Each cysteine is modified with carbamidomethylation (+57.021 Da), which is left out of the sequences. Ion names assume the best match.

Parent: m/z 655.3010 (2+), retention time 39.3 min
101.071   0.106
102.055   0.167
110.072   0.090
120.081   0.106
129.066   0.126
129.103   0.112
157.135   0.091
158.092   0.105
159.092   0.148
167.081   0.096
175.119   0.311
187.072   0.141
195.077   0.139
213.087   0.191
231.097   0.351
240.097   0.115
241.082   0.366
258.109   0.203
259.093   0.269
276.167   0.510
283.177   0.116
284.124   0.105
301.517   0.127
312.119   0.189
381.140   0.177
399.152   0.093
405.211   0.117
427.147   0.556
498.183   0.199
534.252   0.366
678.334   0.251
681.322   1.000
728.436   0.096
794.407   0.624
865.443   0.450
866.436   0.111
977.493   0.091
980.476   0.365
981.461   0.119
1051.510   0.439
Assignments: 102.055: a1 | 120.081: Imm-F | 158.092: y1-NH3 | 175.119: y1 | 187.072: AD internal | 231.097: a2 | 241.082: b2-H2O | 258.109: ADA internal | 259.093: b2 | 276.167: y2 | 312.119: b3-H2O | 405.211: y3 | 427.147: b4-H2O | 498.183: b5-H2O | 534.252: y4 | 681.322: y5 | 794.407: y6 | 865.443: y7 | 980.476: y8 | 1051.510: y9
Candidate: EEADALFEETR
Confidence: 99%
Mods: none
Share of listed intensity explained: 73%
Protein match: Cellulose-binding protein (OGH68_25175, A0ABY6IFF8)
Residues the ladder does not order: none

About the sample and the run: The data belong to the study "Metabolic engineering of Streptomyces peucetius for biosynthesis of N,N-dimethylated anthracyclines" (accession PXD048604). Material from Streptomyces peucetius subsp. caesius was analysed. The industrial Streptomyces peucetius strain G001 was engineered with aclarubicin and rhodomycin pathway genes and a dnrS deletion to produce N,N-dimethylated anthracyclines. Label-free quantitative proteomics of the engineered strain MAG304, grown in E1 medium and harvested after 2, 3 or 4 days, was used to check whether the P450 DoxA is abundant enough. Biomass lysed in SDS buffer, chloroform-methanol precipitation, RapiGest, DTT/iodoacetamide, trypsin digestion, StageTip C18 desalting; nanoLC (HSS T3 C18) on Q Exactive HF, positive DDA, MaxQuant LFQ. Enzyme used for proteolysis: trypsin. These are HCD spectra acquired on Q Exactive HF.